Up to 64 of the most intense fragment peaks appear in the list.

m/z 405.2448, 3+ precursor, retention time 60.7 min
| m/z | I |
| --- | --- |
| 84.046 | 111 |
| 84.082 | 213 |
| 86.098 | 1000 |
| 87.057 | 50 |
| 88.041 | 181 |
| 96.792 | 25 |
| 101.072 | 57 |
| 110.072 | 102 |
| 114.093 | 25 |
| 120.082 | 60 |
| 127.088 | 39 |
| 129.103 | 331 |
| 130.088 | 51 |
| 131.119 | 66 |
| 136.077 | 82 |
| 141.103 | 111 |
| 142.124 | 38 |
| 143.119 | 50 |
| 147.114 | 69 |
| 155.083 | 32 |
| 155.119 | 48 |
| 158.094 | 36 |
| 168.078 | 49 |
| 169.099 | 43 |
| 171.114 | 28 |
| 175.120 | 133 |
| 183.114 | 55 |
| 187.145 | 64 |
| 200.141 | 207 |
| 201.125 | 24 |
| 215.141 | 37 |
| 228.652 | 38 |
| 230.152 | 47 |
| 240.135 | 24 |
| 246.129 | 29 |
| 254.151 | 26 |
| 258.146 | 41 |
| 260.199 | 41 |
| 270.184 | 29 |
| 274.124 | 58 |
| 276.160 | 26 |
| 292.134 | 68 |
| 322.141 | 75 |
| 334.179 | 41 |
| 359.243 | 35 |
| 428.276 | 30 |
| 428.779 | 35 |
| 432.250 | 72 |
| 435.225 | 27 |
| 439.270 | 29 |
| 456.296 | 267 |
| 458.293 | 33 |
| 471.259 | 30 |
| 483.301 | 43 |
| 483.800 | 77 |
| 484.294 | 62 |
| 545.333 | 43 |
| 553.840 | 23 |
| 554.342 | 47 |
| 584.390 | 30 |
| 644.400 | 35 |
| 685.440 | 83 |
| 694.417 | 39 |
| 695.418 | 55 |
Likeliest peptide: [Carbamidomethyl]-GKDIVVLGVEK
Match probability: 45%
Also possible: GK[Carbamidomethyl]DIVVLGVEK (confidence 15%); GKD[Carbamidomethyl]IVVLGVEK (confidence 10%); something unlisted (confidence 30%)
The peaks do not settle the modification site.
Fragment annotation for the leading candidate: y1 (147.114), y2 (276.160), y4 (432.250), y5 (545.333), y6 (644.400), y8^2+ (428.779), b4 (471.259), y1-18 (129.103), y1-17 (130.088), y2-18 (258.146), a1 (87.057), int VLG (270.184), imm. E-18 (84.046), imm. K-17 (84.082), imm. L/I (86.098), imm. D (88.041)

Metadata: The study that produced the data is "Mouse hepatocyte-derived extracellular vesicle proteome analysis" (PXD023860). The biological material was derived from Mus musculus. EVs from 48 h serum-free AML12 conditioned medium by sequential centrifugation and double 100,000 g ultracentrifugation; Rapigest lysis, reduction, alkylation, trypsin digestion; nanoLC-MS/MS on Q Exactive, positive mode, top-10 DDA, m/z 400-1600. Sample details: strain: AML12; material: extracellular vesicles from hepatocyte conditioned medium; genotype: wild type; medium: serum-free medium; time: 48 h conditioning; extract: ultracentrifugation EV pellet. Digest: trypsin. What were the spectra measured on? Q Exactive.